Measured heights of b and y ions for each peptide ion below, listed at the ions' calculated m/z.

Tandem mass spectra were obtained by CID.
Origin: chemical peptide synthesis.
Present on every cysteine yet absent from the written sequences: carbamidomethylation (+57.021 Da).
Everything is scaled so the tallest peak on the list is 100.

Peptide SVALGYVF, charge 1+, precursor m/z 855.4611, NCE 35
265.155		1.32 [y2]
371.229		2.63 [b4]
428.250		2.63 [b5]
485.239		2.63 [y4]
591.314		44.73 [b6]
598.324		22.36 [y5]
669.361		25.00 [y6]
690.382		100.00 [b7]
768.429		3.95 [y7]

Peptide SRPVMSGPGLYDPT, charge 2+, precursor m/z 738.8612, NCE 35
217.118		15.00 [y2]
244.140		5.00 [b2]
332.145		11.00 [y3]
440.262		8.00 [b4]
491.761		8.00 [b10++]
495.209		5.00 [y4]
571.302		18.01 [b5]
573.292		5.00 [b11++]
608.293		3.00 [y5]
630.806		33.01 [b12++]
658.334		11.00 [b6]
665.314		3.00 [y6]
679.332		18.01 [b13++]
715.356		12.00 [b7]
762.367		10.00 [y7]
819.388		11.00 [y8]
869.430		4.00 [b9]
906.420		14.00 [y9]
982.514		33.01 [b10]
1037.461		9.00 [y10]
1145.577		46.00 [b11]
1233.582		25.00 [y12]
1260.604		100.00 [b12]

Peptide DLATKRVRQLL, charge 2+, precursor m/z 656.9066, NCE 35
229.118		4.00 [b2]
300.155		1.00 [b3]
392.737		1.00 [b7++]
456.809		2.00 [y7++]
470.788		6.00 [b8++]
507.333		2.00 [y8++]
529.346		3.00 [y4]
534.817		7.00 [b9++]
542.851		12.00 [y9++]
591.359		21.00 [b10++]
599.393		100.00 [y10++]
628.414		12.00 [y5]
685.399		1.00 [b6]
784.515		2.00 [y6]
940.569		1.00 [b8]
1068.627		1.00 [b9]

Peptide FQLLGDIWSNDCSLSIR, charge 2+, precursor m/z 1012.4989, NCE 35
375.235		14.76 [y3]
389.218		18.03 [b3]
482.729		6.56 [y8++]
488.319		4.92 [y4]
502.302		13.11 [b4]
526.245		4.92 [y9++]
559.324		3.28 [b5]
575.351		9.84 [y5]
619.285		3.28 [y10++]
674.351		13.11 [b6]
675.827		8.20 [y11++]
733.341		6.56 [y12++]
735.382		21.31 [y6]
761.851		4.92 [y13++]
787.435		27.88 [b7]
818.393		13.11 [y14++]
850.409		11.47 [y7]
874.935		29.52 [y15++]
938.965		13.11 [y16++]
964.452		31.15 [y8]
973.514		32.79 [b8]
1051.484		68.85 [y9]
1060.546		8.20 [b9]
1174.589		6.56 [b10]
1237.563		100.00 [y10]
1289.616		42.63 [b11]
1350.647		22.95 [y11]
1449.647		4.92 [b12]
1465.674		13.11 [y12]
1522.695		47.53 [y13]
1536.679		4.92 [b13]
1635.780		14.76 [y14]
1649.763		8.20 [b14]
1736.795		3.28 [b15]
1748.864		13.11 [y15]
1849.879		11.47 [b16]
1876.922		4.92 [y16]

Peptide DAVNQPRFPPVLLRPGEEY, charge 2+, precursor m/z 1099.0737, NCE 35
594.241		3.00 [y5]
750.342		1.00 [y6]
781.395		3.00 [b7]
786.930		1.00 [y13++]
802.457		6.00 [b14++]
835.457		6.00 [y14++]
863.426		1.00 [y7]
879.494		1.00 [b16++]
899.486		3.00 [y15++]
928.464		3.00 [b8]
944.015		12.00 [b17++]
956.507		2.00 [y16++]
976.510		3.00 [y8]
1008.537		11.00 [b18++]
1041.560		100.00 [y18++]
1172.631		2.00 [y10]
1221.637		1.00 [b11]
1269.684		13.00 [y11]
1334.722		2.00 [b12]
1416.752		4.00 [y12]
1447.806		2.00 [b13]

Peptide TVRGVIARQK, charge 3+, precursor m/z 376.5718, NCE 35
147.113		5.17 [y1]
201.123		3.45 [b2]
251.658		12.07 [y4++]
257.161		15.52 [b5++]
308.200		37.94 [y5++]
313.703		1.72 [b6++]
349.221		6.90 [b7++]
357.224		8.62 [b3]
357.735		17.24 [y6++]
386.245		3.45 [y7++]
414.246		6.90 [b4]
427.272		31.03 [b8++]
431.272		17.24 [y3]
464.296		20.69 [y8++]
491.301		75.88 [b9++]
502.310		79.30 [y4]
513.314		100.00 [b5]
513.830		36.21 [y9++]
615.394		15.52 [y5]
626.398		10.35 [b6]

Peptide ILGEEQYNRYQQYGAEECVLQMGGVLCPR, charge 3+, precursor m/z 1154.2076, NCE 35
413.239		1.00 [b4]
432.202		28.00 [y3]
509.252		1.00 [y9++]
545.286		25.00 [y4]
552.278		2.00 [b9++]
615.328		1.00 [y11++]
633.809		2.00 [b10++]
644.355		8.00 [y5]
695.344		1.00 [y12++]
697.839		2.00 [b11++]
701.376		18.01 [y6]
758.398		54.00 [y7]
759.865		23.00 [y13++]
761.868		3.00 [b12++]
824.386		4.00 [y14++]
833.404		3.00 [b7]
843.400		5.00 [b13++]
859.905		1.00 [y15++]
871.910		2.00 [b14++]
888.416		2.00 [y16++]
889.438		33.01 [y8]
907.429		10.00 [b15++]
947.447		7.00 [b8]
969.947		11.00 [y17++]
971.950		12.00 [b16++]
1017.497		37.99 [y9]
1033.976		9.00 [y18++]
1036.471		11.00 [b17++]
1098.006		5.00 [y19++]
1103.548		6.00 [b9]
1116.487		14.00 [b18++]
1130.581		23.00 [y10]
1166.021		5.00 [b19++]
1222.563		17.00 [b20++]
1229.649		6.00 [y11]
1257.588		6.00 [y21++]
1266.611		5.00 [b10]
1286.592		37.99 [b21++]
1314.609		6.00 [y22++]
1352.113		54.00 [b22++]
1380.623		24.00 [b23++]
1389.680		5.00 [y12]
1394.670		12.00 [b11]
1396.141		7.00 [y23++]
1409.134		5.00 [b24++]
1458.668		46.00 [b25++]
1460.170		20.00 [y24++]
1515.210		100.00 [b26++]
1518.723		5.00 [y13]
1522.729		7.00 [b12]
1524.692		6.00 [y25++]
1589.213		3.00 [y26++]
1595.226		64.99 [b27++]
1617.724		4.00 [y27++]
1643.752		4.00 [b28++]
1647.765		2.00 [y14]
1674.266		2.00 [y28++]
1685.792		7.00 [b13]
1718.802		2.00 [y15]
1742.813		2.00 [b14]
1775.824		3.00 [y16]
1813.850		3.00 [b15]
1942.893		2.00 [b16]

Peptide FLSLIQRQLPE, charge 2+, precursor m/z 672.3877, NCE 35
245.113		37.99 [y2]
348.192		1.00 [b3]
358.197		3.00 [y3]
385.711		1.00 [y6++]
442.253		3.00 [y7++]
461.276		1.00 [b4]
486.256		1.00 [y4]
493.793		4.00 [b8++]
498.795		1.00 [y8++]
542.311		5.00 [y9++]
550.335		12.00 [b9++]
574.360		3.00 [b5]
598.854		6.00 [y10++]
642.357		6.00 [y5]
702.419		4.00 [b6]
770.416		8.00 [y6]
858.520		3.00 [b7]
883.500		5.00 [y7]
986.578		8.00 [b8]
996.584		1.00 [y8]
1083.616		3.00 [y9]
1099.662		100.00 [b9]

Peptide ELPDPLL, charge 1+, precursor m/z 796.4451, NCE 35
243.134		3.00 [b2]
342.239		23.00 [y3]
455.214		1.00 [b4]
552.266		2.00 [b5]
554.318		100.00 [y5]
665.350		10.00 [b6]

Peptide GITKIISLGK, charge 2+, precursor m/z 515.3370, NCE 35
147.113		1.00 [y1]
171.113		6.00 [b2]
204.134		16.00 [y2]
272.160		8.00 [b3]
313.715		1.00 [b6++]
317.218		13.00 [y3]
357.231		2.00 [b7++]
379.760		11.00 [y7++]
400.255		6.00 [b4]
404.250		42.99 [y4]
413.773		3.00 [b8++]
430.284		100.00 [y8++]
442.284		1.00 [b9++]
486.826		11.00 [y9++]
517.334		1.00 [y5]
626.424		20.00 [b6]
630.419		87.99 [y6]
713.456		8.00 [b7]
758.513		29.00 [y7]
826.540		12.00 [b8]
859.561		37.99 [y8]
883.561		7.00 [b9]

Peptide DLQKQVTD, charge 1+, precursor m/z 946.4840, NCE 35
357.177		12.00 [b3]
462.219		4.00 [y4]
485.272		8.00 [b4]
590.314		16.00 [y5]
613.330		45.00 [b5]
712.399		100.00 [b6]
718.373		11.00 [y6]
813.446		47.00 [b7]
831.457		22.00 [y7]

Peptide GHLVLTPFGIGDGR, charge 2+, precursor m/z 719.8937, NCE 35
232.140		8.00 [y2]
308.172		41.99 [b3]
404.189		7.00 [y4]
407.240		27.00 [b4]
517.273		2.00 [y5]
520.324		52.00 [b5]
574.294		6.00 [y6]
604.327		5.00 [b12++]
621.372		66.99 [b6]
622.854		18.01 [y12++]
691.383		5.00 [y13++]
818.416		100.00 [y8]
865.493		3.00 [b8]
919.463		79.98 [y9]
922.515		1.00 [b9]
1032.547		64.01 [y10]
1035.599		9.00 [b10]
1092.620		2.00 [b11]
1131.616		39.99 [y11]
1207.647		7.00 [b12]
1244.700		23.00 [y12]

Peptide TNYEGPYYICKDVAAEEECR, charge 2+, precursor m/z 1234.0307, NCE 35
379.161		1.00 [b3]
464.192		10.00 [y3]
508.204		2.00 [b4]
565.225		2.00 [b5]
593.235		18.01 [y4]
603.775		1.00 [y10++]
662.278		2.00 [b6]
683.790		1.00 [y11++]
722.277		15.00 [y5]
740.332		2.00 [y12++]
793.315		32.01 [y6]
802.359		2.00 [b13++]
821.864		6.00 [y13++]
825.341		5.00 [b7]
864.352		45.00 [y7]
903.395		4.00 [y14++]
951.922		28.00 [y15++]
963.420		60.99 [y8]
980.432		100.00 [y16++]
988.405		6.00 [b8]
1044.954		18.99 [y17++]
1066.959		6.00 [b18++]
1078.447		54.00 [y9]
1101.489		6.00 [b9]
1126.485		39.99 [y18++]
1183.507		3.00 [y19++]
1206.542		30.00 [y10]
1261.519		1.00 [b10]
1366.573		93.02 [y11]
1389.614		2.00 [b11]
1479.657		50.00 [y12]
1504.641		29.00 [b12]
1603.710		14.00 [b13]
1642.720		25.00 [y13]
1674.747		9.00 [b14]
1745.784		5.00 [b15]
1805.783		4.00 [y14]
1874.827		6.00 [b16]
1902.836		8.00 [y15]
1959.858		11.00 [y16]

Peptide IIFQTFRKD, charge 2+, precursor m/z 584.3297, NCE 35
227.175		11.32 [b2]
262.140		3.78 [y2]
374.244		3.78 [b3]
418.241		3.78 [y3]
453.763		37.74 [b7++]
471.246		100.00 [y7++]
502.302		3.78 [b4]
517.811		26.42 [b8++]
527.788		20.75 [y8++]
565.309		16.98 [y4]
603.350		3.78 [b5]
666.357		24.52 [y5]
794.416		15.10 [y6]
906.520		9.44 [b7]
941.484		41.50 [y7]